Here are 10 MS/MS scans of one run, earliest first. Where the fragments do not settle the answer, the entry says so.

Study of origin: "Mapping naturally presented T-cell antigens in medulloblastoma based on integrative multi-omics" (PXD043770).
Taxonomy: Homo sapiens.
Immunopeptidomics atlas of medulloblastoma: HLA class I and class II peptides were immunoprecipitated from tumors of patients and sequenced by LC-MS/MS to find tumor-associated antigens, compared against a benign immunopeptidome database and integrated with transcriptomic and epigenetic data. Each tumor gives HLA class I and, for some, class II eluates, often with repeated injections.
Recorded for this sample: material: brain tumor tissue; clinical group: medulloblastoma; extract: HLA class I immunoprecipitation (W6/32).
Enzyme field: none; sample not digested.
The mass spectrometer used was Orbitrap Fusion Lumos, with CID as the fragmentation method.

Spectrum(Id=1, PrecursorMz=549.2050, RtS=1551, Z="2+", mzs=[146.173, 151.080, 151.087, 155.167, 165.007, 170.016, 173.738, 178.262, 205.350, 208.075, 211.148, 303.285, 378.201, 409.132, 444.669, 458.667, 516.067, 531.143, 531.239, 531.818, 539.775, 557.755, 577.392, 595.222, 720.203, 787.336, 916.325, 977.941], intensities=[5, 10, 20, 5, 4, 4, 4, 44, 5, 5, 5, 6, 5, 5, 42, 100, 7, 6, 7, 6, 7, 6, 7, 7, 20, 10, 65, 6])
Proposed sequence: not identified

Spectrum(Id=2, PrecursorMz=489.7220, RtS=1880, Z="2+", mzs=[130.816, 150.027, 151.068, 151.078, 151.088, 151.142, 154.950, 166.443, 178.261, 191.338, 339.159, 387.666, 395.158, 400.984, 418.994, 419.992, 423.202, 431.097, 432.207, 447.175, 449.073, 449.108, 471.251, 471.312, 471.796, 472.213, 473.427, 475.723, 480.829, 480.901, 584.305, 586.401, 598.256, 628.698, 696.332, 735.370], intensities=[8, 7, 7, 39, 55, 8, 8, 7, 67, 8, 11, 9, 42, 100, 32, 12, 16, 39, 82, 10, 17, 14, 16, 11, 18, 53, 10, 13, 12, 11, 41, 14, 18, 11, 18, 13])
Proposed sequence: unknown

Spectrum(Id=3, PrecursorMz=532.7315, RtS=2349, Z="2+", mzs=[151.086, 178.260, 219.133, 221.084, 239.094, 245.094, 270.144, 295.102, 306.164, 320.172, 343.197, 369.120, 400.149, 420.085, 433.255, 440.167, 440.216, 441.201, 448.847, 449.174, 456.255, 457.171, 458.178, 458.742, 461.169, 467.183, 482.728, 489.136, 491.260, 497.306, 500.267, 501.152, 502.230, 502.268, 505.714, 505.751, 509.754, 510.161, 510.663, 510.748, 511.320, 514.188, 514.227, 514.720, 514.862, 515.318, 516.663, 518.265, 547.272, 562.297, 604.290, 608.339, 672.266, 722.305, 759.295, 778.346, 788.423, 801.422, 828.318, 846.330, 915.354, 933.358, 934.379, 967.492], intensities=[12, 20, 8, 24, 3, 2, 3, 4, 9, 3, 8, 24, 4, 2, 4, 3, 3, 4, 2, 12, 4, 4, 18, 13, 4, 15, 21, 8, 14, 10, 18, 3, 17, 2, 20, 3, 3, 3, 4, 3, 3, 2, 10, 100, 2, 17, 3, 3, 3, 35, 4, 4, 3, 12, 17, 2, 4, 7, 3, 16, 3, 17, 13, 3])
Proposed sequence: M(+15.99)PDTGPGSSSL (90%)
PTMs: oxidation on M1 | Elemental formula: C42H69N11O19S
Ion assignments:
219.133 → y_2
245.094 → b_2
306.164 → y_3
461.169 → b_4
547.272 → y_6
604.290 → y_7
672.266 → b_7
759.295 → b_8
828.318 → b_9-18
846.330 → b_9
915.354 → b_10-18
933.358 → b_10

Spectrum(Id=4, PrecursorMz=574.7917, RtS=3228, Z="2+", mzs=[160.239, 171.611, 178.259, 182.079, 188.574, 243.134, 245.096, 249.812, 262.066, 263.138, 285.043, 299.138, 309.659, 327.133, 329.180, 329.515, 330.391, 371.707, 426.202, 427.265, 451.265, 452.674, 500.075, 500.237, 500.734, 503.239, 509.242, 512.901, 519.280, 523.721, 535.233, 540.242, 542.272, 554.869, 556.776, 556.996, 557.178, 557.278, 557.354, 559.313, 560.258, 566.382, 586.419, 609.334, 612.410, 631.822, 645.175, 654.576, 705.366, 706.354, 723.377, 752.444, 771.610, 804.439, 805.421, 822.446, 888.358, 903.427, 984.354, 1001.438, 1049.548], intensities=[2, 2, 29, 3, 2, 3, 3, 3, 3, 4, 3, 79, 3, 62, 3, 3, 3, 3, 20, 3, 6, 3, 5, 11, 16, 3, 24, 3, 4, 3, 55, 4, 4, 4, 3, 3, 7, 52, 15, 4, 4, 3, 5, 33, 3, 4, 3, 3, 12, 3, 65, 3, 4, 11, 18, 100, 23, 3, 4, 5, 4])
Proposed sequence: YYVNGTYRL (99%)
PTMs: none | Elemental formula: C54H77N13O15
Ion assignments:
263.138 → int YV
299.138 → a_2
327.133 → b_2
426.202 → b_3
451.265 → y_3
500.237 → b_8-18^2
500.734 → b_8-17^2
509.242 → b_8^2
540.242 → b_4
609.334 → y_5
705.366 → y_6-18
706.354 → y_6-17
723.377 → y_6
804.439 → y_7-18
805.421 → y_7-17
822.446 → y_7

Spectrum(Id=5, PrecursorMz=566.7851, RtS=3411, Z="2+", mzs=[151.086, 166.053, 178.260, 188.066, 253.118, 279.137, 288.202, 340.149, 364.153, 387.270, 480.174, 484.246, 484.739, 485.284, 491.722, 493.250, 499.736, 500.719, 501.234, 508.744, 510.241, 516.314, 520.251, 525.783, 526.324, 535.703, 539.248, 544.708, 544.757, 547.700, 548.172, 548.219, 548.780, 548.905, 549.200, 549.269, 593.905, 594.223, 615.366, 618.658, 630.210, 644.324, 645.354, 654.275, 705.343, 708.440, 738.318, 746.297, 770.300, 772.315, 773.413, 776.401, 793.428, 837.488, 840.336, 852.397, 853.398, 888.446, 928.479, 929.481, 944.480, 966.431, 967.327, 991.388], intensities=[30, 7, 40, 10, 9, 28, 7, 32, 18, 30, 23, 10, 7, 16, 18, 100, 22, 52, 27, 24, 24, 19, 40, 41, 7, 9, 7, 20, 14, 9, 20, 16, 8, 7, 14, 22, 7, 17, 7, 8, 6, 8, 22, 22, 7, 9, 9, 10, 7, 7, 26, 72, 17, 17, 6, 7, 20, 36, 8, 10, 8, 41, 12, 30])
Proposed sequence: FPDQEEVRL (99%)
PTMs: none | Elemental formula: C50H77N13O17
Ion assignments:
288.202 → y_2
387.270 → y_3
484.246 → y_8-18^2
484.739 → y_8-17^2
493.250 → y_8^2
501.234 → b_8^2
516.314 → y_4
645.354 → y_5
746.297 → b_6
773.413 → y_6
888.446 → y_7

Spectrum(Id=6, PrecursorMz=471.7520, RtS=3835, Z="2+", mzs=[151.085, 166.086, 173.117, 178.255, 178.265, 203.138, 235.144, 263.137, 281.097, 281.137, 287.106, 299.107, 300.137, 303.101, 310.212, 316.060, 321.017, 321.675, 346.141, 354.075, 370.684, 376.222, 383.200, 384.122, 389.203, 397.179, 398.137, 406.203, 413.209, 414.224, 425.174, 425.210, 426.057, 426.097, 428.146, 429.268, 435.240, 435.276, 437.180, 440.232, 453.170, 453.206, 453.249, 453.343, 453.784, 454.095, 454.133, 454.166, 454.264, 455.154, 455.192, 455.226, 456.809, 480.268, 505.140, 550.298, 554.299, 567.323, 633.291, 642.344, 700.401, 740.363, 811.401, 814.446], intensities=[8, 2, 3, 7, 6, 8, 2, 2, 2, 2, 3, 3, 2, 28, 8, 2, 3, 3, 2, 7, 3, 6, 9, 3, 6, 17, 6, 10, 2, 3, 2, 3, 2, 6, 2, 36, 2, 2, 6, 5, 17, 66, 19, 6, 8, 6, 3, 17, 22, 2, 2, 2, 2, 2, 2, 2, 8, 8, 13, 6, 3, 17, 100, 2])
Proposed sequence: LPVPM(+15.99)DAAL (99%)
PTMs: oxidation on M5 | Elemental formula: C42H71N9O13S
Ion assignments:
203.138 → y_2
310.212 → b_3
389.203 → y_4
554.299 → b_5
633.291 → y_6
740.363 → b_7
811.401 → b_8

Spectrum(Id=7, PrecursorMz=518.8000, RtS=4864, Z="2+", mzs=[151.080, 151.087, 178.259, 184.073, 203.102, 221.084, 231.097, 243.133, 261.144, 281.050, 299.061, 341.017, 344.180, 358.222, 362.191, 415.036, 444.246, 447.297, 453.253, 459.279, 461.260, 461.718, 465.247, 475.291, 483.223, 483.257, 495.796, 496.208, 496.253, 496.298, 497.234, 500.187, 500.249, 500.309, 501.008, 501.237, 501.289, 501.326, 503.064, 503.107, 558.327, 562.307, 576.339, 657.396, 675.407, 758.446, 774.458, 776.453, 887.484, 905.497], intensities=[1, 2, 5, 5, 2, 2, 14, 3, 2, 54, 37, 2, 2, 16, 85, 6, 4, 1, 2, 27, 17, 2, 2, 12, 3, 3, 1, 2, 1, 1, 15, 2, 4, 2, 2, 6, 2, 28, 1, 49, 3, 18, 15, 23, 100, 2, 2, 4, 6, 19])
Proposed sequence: VYVLTVTEI (50%); else VYVLTVTEL (50%)
Ion assignments (best match):
203.102 → int TE-28
231.097 → int TE
243.133 → y_2-18
261.144 → y_2
344.180 → y_3-18
362.191 → y_3
447.297 → a_4
461.260 → y_4
475.291 → b_4
558.327 → b_5-18
562.307 → y_5
576.339 → b_5
657.396 → b_6-18
675.407 → b_6
758.446 → b_7-18
774.458 → y_7
776.453 → b_7
887.484 → b_8-18
905.497 → b_8

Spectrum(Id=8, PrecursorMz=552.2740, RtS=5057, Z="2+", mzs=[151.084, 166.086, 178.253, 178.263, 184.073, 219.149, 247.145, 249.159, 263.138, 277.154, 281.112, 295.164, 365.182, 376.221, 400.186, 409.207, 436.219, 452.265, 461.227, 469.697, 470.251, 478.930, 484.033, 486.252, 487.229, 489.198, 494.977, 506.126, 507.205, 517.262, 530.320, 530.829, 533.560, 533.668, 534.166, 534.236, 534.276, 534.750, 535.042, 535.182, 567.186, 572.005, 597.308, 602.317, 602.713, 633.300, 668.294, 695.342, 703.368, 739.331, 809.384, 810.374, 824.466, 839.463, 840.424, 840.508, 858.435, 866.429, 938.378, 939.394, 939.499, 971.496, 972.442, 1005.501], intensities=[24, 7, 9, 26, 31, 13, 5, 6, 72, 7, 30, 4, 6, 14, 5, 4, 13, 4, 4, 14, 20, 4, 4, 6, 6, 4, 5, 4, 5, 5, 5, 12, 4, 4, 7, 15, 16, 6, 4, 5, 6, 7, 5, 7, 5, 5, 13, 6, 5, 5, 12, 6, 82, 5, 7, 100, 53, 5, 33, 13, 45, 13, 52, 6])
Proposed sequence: LYVGDFNYI (90%)
PTMs: none | Elemental formula: C54H74N10O15
Ion assignments:
249.159 → a_2
277.154 → b_2
295.164 → y_2
376.221 → b_3
409.207 → y_3
695.342 → b_6
809.384 → b_7
972.442 → b_8
Likely also present: EYDFIAAQF (2+), giving y_1 166.086, y_3 365.182, y_4 436.219, b_5 668.294, b_6 739.331

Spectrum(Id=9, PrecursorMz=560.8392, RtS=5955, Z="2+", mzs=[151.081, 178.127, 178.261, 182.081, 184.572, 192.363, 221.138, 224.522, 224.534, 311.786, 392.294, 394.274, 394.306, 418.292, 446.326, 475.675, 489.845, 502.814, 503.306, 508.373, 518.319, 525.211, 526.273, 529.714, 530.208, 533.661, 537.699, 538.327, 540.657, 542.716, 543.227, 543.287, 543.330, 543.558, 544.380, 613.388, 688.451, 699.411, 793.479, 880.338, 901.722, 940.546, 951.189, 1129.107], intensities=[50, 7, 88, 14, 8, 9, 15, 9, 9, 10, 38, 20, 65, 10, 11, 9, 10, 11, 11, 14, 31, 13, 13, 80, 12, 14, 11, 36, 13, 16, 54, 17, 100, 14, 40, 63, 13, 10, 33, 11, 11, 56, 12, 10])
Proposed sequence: no reliable match

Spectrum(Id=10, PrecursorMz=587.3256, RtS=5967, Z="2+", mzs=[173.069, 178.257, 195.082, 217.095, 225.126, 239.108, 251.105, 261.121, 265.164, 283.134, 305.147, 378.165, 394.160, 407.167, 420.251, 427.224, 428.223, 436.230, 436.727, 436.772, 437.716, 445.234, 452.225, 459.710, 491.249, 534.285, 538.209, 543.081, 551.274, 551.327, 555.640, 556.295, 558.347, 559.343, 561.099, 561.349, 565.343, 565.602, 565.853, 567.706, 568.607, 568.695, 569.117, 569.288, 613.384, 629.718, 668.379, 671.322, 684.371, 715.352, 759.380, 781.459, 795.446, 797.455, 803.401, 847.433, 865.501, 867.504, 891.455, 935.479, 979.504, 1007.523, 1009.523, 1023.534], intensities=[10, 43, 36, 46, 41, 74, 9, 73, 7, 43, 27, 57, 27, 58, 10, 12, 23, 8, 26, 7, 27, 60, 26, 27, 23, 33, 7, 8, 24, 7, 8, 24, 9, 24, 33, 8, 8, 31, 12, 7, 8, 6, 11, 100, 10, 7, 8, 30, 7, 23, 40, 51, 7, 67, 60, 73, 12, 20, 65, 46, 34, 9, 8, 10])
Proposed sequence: no peptide assigned